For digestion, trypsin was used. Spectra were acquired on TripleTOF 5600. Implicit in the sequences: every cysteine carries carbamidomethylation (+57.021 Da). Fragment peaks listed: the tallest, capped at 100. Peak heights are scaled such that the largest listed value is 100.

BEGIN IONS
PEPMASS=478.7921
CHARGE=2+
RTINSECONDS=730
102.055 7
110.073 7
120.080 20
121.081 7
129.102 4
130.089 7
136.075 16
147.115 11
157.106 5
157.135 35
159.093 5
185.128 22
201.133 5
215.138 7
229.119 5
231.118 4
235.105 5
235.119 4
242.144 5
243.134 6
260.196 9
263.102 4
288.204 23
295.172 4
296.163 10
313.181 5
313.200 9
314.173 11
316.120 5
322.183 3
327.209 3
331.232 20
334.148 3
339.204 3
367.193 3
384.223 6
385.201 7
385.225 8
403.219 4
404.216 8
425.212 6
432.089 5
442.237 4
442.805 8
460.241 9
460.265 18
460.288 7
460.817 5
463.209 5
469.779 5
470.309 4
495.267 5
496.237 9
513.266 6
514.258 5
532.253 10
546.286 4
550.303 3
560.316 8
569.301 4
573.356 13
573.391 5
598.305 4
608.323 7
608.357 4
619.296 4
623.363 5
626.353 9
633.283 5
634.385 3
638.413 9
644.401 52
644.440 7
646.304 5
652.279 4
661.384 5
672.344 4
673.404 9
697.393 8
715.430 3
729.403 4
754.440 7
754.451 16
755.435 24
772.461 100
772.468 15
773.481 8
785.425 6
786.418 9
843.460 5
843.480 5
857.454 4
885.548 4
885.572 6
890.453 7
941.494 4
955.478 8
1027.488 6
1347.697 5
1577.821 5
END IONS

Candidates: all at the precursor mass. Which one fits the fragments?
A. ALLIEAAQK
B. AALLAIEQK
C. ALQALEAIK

C, sequence ALQALEAIK. Count of matched b and y ions: 5 for A, 3 for B and 12 for C.

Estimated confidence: 99%
Matched peaks:
- 102.06: E immonium
- 129.10: y1-H2O
- 147.12: y1
- 157.14: a2
- 185.13: b2
- 215.14: int(LE-CO)
- 243.13: int(LE)
- 260.20: y2
- 295.17: b3-H2O
- 296.16: b3-NH3
- 313.18: b3
- 314.17: int(ALE)
- 331.23: y3
- 367.19: b4-NH3
- 384.22: b4
- 469.78: p-H2O++
- 573.36: y5
- 626.35: b6
- 644.40: y6
- 697.39: b7
- 754.45: y7-H2O
- 755.44: y7-NH3
- 772.46: y7
- 885.55: y8